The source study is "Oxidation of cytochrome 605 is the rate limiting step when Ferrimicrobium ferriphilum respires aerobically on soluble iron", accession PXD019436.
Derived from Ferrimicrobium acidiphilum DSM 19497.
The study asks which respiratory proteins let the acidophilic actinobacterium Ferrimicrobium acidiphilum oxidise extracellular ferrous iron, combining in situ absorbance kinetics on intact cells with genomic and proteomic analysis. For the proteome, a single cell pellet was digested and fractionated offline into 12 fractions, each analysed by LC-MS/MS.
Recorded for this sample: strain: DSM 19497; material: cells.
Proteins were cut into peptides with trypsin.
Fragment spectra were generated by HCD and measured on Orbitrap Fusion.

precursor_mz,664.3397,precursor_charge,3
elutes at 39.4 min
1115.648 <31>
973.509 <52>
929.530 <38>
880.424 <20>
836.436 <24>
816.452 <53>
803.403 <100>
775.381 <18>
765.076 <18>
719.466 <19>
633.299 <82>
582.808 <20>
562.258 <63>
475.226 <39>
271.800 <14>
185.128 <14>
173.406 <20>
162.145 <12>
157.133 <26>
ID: AIMASAGTAIMGIGIASGENR [90%]
Molecular formula: C82H143N25O28S2; Explained intensity: 57%; Cleavages seen: 6 of 20; Protein's organism: Ferrimicrobium acidiphilum
Peak assignments:
m/z 157.133: a2
m/z 185.128: b2
m/z 475.226: y4
m/z 562.258: y5
m/z 633.299: y6
m/z 803.403: y8
m/z 973.509: y10